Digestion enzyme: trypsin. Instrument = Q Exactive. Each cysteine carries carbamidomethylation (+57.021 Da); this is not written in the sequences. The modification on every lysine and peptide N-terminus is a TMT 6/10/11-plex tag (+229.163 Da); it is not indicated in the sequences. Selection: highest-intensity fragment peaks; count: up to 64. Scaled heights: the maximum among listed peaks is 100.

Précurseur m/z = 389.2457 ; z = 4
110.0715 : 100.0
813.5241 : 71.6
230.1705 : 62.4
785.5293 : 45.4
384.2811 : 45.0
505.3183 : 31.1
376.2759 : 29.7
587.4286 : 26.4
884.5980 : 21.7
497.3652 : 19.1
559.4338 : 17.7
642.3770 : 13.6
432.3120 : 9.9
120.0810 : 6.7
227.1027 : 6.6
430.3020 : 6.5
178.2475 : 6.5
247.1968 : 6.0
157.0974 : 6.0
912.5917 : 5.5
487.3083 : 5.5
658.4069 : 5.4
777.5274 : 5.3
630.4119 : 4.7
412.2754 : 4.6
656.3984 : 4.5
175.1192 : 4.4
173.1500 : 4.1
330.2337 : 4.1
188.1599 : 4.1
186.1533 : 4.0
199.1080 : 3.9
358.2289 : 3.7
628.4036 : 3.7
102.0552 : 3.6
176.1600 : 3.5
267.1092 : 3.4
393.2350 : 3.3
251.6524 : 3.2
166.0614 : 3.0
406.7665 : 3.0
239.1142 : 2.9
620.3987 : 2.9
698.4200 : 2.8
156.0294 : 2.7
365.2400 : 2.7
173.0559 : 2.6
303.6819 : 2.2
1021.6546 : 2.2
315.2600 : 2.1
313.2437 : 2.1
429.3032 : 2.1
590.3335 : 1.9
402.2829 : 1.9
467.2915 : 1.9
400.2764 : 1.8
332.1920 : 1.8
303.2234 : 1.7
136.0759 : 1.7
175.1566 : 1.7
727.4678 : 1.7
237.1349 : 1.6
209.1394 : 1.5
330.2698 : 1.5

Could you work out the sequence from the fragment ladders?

Neutral precursor mass: 1552.954 Da, from m/z 389.2457 at charge 4+.

Reading from the C-terminal end, the y series starts at water plus a proton (19.018):
y1 376.2759: +357.2581 = K(+229.16)
y2 505.3183: +129.0424 = E
y3 642.3770: +137.0587 = H
From the final y ion to the full peptide (MH+): 911.58 = an open gap

For the b series, read from the N-terminus and start from a proton (1.007):
b1 587.4286: +586.4213 = K(+229.16) with the terminal +229.16
b3 813.5241: +226.0955 = a gap (could be E + P, in either order)
b4 912.5917: +99.0676 = V
Subtracting water and the last b ion from MH+: 623.36 = an open gap

Reading, N- to C-terminus: K[226.0955 Da]VHEK (unresolved stretches are given as masses).

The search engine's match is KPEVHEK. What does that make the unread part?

- PE: calculated 226.095, observed 226.0955
Calculated mass 1552.955 Da; observed 1552.954 Da.

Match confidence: 98%
Annotation: imm. E 102.06, imm. H 110.07, internal PE-CO 199.11, internal VH-CO 209.14, internal PE 227.10, tag ion 230.17, internal VH 237.13, internal HE-CO 239.11, internal HE 267.11, y1 376.28, y2-H2O 487.31, y2 505.32, a1 559.43, b1 587.43, y3 642.38, a3 785.53, b3 813.52, a4 884.60, b4 912.59